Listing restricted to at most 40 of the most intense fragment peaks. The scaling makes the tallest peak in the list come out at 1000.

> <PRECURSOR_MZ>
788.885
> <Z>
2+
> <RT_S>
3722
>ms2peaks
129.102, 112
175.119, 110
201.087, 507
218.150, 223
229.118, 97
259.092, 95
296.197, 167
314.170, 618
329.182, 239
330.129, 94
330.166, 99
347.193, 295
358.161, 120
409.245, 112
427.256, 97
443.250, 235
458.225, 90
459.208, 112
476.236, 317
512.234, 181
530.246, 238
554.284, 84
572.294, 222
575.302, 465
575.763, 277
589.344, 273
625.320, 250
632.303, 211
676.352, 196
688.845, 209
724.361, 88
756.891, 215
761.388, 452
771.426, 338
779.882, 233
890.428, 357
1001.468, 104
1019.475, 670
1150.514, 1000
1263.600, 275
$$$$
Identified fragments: {"y1 +R": 175.119, "y5": 589.344, "y7 +GD": 761.388, "y8 +E": 890.428, "y9 +E": 1019.475, "y10 +M": 1150.514, "y10++": 575.763, "y11 +L": 1263.600, "y11++": 632.303, "y12++ +L": 688.845, "y13++ +A": 724.361, "b2 +EA": 201.087, "b3 +L": 314.170, "b4 +L": 427.256, "y9-H2O": 1001.468, "b4-H2O": 409.245, "parent-H2O++": 779.882, "int EE": 259.092}
Peptide: EALLMEEGDKNATR
Confidence: 0.99
Mods: none
Formula: C64H109N19O25S
Measured neutral mass: 1575.755 Da
Stretches of unproven order: G8-D9, K10-T13

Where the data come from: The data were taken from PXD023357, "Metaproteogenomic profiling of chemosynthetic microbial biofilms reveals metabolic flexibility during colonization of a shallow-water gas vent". Sample details: organism: microbial mat metagenome (Epsilon- and Gammaproteobacteria); material: filamentous microbial biofilm; setting: shallow-water marine gas vent, about 3 m depth; extract: total protein, Laemmli buffer and urea, in-gel trypsin digest; method: label-free nanoLC-MS/MS, C18, Q Exactive HF, data-dependent acquisition. The protease used was trypsin.